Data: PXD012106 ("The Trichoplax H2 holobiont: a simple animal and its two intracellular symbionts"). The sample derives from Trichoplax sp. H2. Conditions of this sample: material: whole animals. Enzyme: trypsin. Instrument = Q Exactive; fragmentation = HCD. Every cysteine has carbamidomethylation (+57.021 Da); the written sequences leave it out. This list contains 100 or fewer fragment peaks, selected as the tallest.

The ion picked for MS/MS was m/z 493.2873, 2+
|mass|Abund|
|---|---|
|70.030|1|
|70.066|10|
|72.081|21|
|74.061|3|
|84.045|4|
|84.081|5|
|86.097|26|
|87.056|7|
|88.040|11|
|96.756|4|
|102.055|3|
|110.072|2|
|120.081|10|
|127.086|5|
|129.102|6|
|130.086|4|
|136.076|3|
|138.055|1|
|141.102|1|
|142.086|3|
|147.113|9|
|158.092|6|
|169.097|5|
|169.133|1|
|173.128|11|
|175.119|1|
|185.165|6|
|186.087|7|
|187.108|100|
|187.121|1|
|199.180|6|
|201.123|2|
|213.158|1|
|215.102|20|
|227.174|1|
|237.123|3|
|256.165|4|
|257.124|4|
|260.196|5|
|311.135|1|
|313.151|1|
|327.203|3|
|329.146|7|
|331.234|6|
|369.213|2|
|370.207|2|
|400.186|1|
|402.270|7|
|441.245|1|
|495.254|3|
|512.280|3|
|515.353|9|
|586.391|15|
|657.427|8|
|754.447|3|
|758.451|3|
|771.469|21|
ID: DVNAAIAALK [99%]
PTMs: none | Error: -0.4 ppm | Share of listed intensity explained: 76% | Cleavages seen: 8 of 9 | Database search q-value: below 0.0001 | Source protein: Tubulin alpha chain (TRIADDRAFT_54906, B3RTB7) | Neutral mass: 984.560 Da
Annotation:
y1+: 147.113
y2+: 260.196
y3+: 331.234
y4+: 402.270
y5+: 515.353
y6+: 586.391
y7+: 657.427
y8+: 771.469
b2+: 215.102
b3+: 329.146
b4+: 400.186
y1-H2O+: 129.102
y1-NH3+: 130.086
y8-NH3+: 754.447
b3-H2O+: 311.135
a1+: 88.040
a2+: 187.108
internal NA-CO: 158.092
internal NA: 186.087
internal AAI: 256.165
internal NAA: 257.124
internal AAIA: 327.203
internal NAAI: 370.207
immonium V: 72.081
immonium K-NH3: 84.081
immonium L/I: 86.097
immonium N: 87.056